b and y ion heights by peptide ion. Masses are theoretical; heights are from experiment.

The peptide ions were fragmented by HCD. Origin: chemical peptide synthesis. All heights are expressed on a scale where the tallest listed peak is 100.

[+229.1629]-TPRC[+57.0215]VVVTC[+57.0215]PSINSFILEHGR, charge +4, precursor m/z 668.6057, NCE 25
1185.6375, 13 (y10+)
1152.1082, 12 (b18++)
1072.5535, 72 (y9+)
1031.0448, 18 (b16++)
974.5027, 57 (b15++)
958.5105, 41 (y8+)
900.9685, 45 (b14++)
871.4785, 40 (y7+)
857.4525, 34 (b13++)
800.4310, 90 (b12++)
744.4024, 91 (b4+)
743.8890, 99 (b11++)
724.4100, 82 (y6+)
685.3647, 21 (y12++)
651.8466, 100 (b9++)
611.3260, 99 (y5+)
593.3224, 10 (y10++)
571.8313, 23 (b8++)
536.7803, 39 (y9++)
521.3074, 18 (b7++)
498.2419, 53 (y4+)
479.7589, 13 (y8++)
436.2429, 21 (y7++)
369.1993, 23 (y3+)
362.7086, 13 (y6++)
306.1666, 21 (y5++)
232.1404, 15 (y2+)
175.1190, 21 (y1+)

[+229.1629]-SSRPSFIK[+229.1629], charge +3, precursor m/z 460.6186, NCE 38
1004.5726, 2 (b7+)
891.4886, 2 (b6+)
820.5130, 27 (y5+)
723.4603, 17 (y4+)
636.4282, 22 (y3+)
560.3354, 5 (b3+)
532.3267, 8 (y7++)
502.7899, 9 (b7++)
489.3598, 55 (y2+)
446.2479, 12 (b6++)
410.7601, 6 (y5++)
404.2343, 13 (b2+)
376.2757, 100 (y1+)
372.7137, 6 (b5++)
329.1977, 4 (b4++)
317.2022, 12 (b1+)
280.6713, 35 (b3++)
245.1835, 1 (y2++)

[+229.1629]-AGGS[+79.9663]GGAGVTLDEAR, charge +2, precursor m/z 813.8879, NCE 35
1452.6569, 1 (b14+)
1381.6198, 2 (b13+)
1252.5773, 3 (b12+)
1045.5272, 24 (y11+)
988.5058, 6 (y10+)
931.4843, 4 (y9+)
923.4185, 4 (b9+)
860.4472, 12 (y8+)
824.3501, 5 (b8+)
803.4258, 4 (y7+)
767.3287, 5 (b7+)
704.3574, 10 (y6+)
696.2916, 3 (b6+)
603.3097, 6 (y5+)
582.2486, 2 (b4+)
490.2256, 11 (y4+)
415.2502, 15 (b3+)
375.1987, 100 (y3+)
358.2288, 14 (b2+)
301.2073, 35 (b1+)
246.1561, 76 (y2+)
175.1190, 45 (y1+)

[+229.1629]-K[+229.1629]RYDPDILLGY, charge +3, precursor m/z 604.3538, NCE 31
1021.6195, 2 (b4+)
815.4901, 21 (b10++)
786.9793, 31 (b9++)
730.4373, 100 (b8++)
673.8953, 61 (b7++)
617.3532, 62 (b6++)
511.3134, 45 (b4++)
352.1867, 3 (y3+)
239.1026, 21 (y2+)
182.0812, 18 (y1+)

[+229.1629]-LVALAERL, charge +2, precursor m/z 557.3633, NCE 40
826.5236, 35 (b6+)
771.4723, 52 (y7+)
697.4810, 60 (b5+)
672.4039, 26 (y6+)
626.4438, 90 (b4+)
601.3668, 8 (y5+)
513.3598, 100 (b3+)
491.8160, 24 (b7++)
488.2827, 13 (y4+)
442.3227, 53 (b2+)
417.2456, 5 (y3+)
343.2543, 71 (b1+)
288.2030, 41 (y2+)
132.1019, 7 (y1+)

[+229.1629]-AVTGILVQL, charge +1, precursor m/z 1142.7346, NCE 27
1011.6400, 41 (b8+)
883.5814, 100 (b7+)
842.5346, 2 (y8+)
784.5130, 81 (b6+)
743.4662, 2 (y7+)
671.4290, 67 (b5+)
558.3448, 18 (b4+)
501.3234, 19 (b3+)
400.2757, 21 (b2+)
359.2289, 2 (y3+)
301.2073, 8 (b1+)
260.1605, 3 (y2+)

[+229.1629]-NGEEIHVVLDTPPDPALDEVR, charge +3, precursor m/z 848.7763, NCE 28
1536.7904, 9 (y14+)
1437.7220, 14 (y13+)
1436.7583, 5 (b11+)
1324.6379, 14 (y12+)
1209.6110, 18 (y11+)
1108.5634, 59 (y10+)
1107.5996, 5 (b8+)
1011.5106, 14 (y9+)
1008.5312, 9 (b7+)
873.4490, 14 (b14++)
799.4308, 50 (y7+)
772.4039, 23 (b5+)
767.4092, 9 (b12++)
718.8828, 41 (b11++)
668.3589, 64 (b10++)
659.3198, 14 (b4+)
610.8455, 27 (b9++)
554.7853, 86 (y10++)
554.3034, 82 (b8++)
504.7692, 73 (b7++)
455.2350, 100 (b6++)
403.2299, 5 (y3+)

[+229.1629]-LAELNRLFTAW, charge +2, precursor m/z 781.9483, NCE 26
1220.6422, 14 (y10+)
1186.7146, 7 (b8+)
1020.5625, 12 (y8+)
926.5621, 4 (b6+)
679.9033, 100 (b10++)
656.4180, 6 (b4+)
644.3848, 25 (b9++)
593.8609, 13 (b8++)
543.3340, 21 (b3+)
520.3267, 6 (b7++)
463.7847, 11 (b6++)
414.2914, 12 (b2+)
343.2543, 27 (b1+)
276.1343, 10 (y2+)
205.0972, 11 (y1+)

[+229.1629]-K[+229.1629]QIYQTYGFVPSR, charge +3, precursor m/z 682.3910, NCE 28
1217.5950, 22 (y10+)
1054.5316, 22 (y9+)
926.4730, 44 (y8+)
843.9846, 67 (b10++)
825.4254, 44 (y7+)
794.4504, 56 (b9++)
720.9162, 67 (b8++)
692.4055, 56 (b7++)
662.3621, 67 (y6+)
610.8738, 89 (b6++)
560.3500, 100 (b5++)
496.3207, 67 (b4++)
458.2722, 11 (y4+)
414.7890, 78 (b3++)
359.2037, 33 (y3+)
358.2470, 56 (b2++)
294.2177, 22 (b1++)
175.1190, 33 (y1+)

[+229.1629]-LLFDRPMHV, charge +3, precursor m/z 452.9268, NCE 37
1102.6281, 2 (b7+)
1014.5189, 7 (y8+)
901.4349, 5 (y7+)
754.3665, 5 (y6+)
718.4337, 39 (b4+)
639.3395, 4 (y5+)
620.3471, 19 (b8++)
603.4067, 15 (b3+)
551.8177, 100 (b7++)
486.2974, 30 (b6++)
483.2384, 4 (y4+)
456.3383, 44 (b2+)
437.7710, 74 (b5++)
343.2543, 43 (b1+)
320.1734, 3 (y5++)
255.1452, 28 (y2+)
242.1228, 2 (y4++)
118.0863, 26 (y1+)

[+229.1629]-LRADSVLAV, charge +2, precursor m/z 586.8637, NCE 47
871.5199, 5 (b6+)
772.4515, 9 (b5+)
685.4194, 12 (b4+)
499.3554, 2 (b2+)
492.8056, 4 (b7++)
436.2636, 12 (b6++)
386.7294, 37 (b5++)
343.2543, 5 (b1+)
343.2133, 100 (b4++)
189.1234, 11 (y2+)
118.0863, 12 (y1+)

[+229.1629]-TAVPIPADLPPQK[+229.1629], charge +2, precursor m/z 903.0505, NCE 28
1474.8831, 1 (y12+)
1403.8459, 1 (y11+)
1304.7776, 35 (y10+)
1207.7247, 1 (y9+)
1107.6611, 11 (b9+)
1094.6407, 26 (y8+)
994.5771, 18 (b8+)
926.5508, 3 (y6+)
879.5501, 2 (b7+)
811.5239, 27 (y5+)
711.4603, 29 (b5+)
702.4266, 2 (y11++)
698.4398, 51 (y4+)
652.8924, 2 (y10++)
601.3871, 6 (y3+)
598.3762, 3 (b4+)
547.8240, 4 (y8++)
504.3343, 1 (y2+)
501.3234, 100 (b3+)
402.2550, 27 (b2+)
376.2757, 6 (y1+)
331.2179, 7 (b1+)